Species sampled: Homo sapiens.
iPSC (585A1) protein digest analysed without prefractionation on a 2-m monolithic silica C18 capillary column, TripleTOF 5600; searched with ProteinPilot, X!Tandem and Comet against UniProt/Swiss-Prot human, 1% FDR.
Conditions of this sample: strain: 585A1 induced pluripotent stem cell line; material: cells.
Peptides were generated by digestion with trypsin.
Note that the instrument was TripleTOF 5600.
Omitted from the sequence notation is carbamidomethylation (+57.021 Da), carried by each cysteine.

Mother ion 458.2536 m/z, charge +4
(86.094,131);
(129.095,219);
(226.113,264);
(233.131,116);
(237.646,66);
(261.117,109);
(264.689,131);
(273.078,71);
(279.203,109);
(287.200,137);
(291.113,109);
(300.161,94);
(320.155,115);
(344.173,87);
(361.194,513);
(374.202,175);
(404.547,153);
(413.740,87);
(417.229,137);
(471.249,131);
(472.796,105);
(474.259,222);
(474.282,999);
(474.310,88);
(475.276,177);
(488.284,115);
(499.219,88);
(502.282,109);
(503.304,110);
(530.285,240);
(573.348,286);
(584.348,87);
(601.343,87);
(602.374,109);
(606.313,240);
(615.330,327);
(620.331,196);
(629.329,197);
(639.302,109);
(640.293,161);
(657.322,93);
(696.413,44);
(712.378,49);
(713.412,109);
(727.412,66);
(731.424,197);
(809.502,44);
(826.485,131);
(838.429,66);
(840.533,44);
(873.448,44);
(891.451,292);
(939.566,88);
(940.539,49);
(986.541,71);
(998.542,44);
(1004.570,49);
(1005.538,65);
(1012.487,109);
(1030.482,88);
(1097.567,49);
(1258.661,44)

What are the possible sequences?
{"VKPYLPQICGTVLWR": "99%"}

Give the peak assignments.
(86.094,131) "imm(L/I)";
(129.095,219) "n/a";
(226.113,264) "n/a";
(233.131,116) "n/a";
(237.646,66) "y(3)^2";
(261.117,109) "n/a";
(264.689,131) "n/a";
(273.078,71) "n/a";
(279.203,109) "n/a";
(287.200,137) "n/a";
(291.113,109) "n/a";
(300.161,94) "n/a";
(320.155,115) "n/a";
(344.173,87) "y(2)-NH3";
(361.194,513) "y(2)";
(374.202,175) "n/a";
(404.547,153) "n/a";
(413.740,87) "b(7)^2";
(417.229,137) "n/a";
(471.249,131) "n/a";
(472.796,105) "n/a";
(474.259,222) "n/a";
(474.282,999) "y(3)";
(474.310,88) "n/a";
(475.276,177) "n/a";
(488.284,115) "b(4)";
(499.219,88) "n/a";
(502.282,109) "n/a";
(503.304,110) "n/a";
(530.285,240) "n/a";
(573.348,286) "y(4)";
(584.348,87) "b(5)-NH3";
(601.343,87) "n/a";
(602.374,109) "n/a";
(606.313,240) "y(10)-H2O^2";
(615.330,327) "y(10)^2";
(620.331,196) "b(11)-H2O^2";
(629.329,197) "b(11)^2";
(639.302,109) "n/a";
(640.293,161) "n/a";
(657.322,93) "n/a";
(696.413,44) "n/a";
(712.378,49) "n/a";
(713.412,109) "y(6)-H2O";
(727.412,66) "n/a";
(731.424,197) "y(6)";
(809.502,44) "n/a";
(826.485,131) "b(7)";
(838.429,66) "n/a";
(840.533,44) "n/a";
(873.448,44) "y(7)-H2O";
(891.451,292) "y(7)";
(939.566,88) "b(8)";
(940.539,49) "n/a";
(986.541,71) "y(8)-H2O";
(998.542,44) "n/a";
(1004.570,49) "n/a";
(1005.538,65) "n/a";
(1012.487,109) "n/a";
(1030.482,88) "n/a";
(1097.567,49) "n/a";
(1258.661,44) "n/a"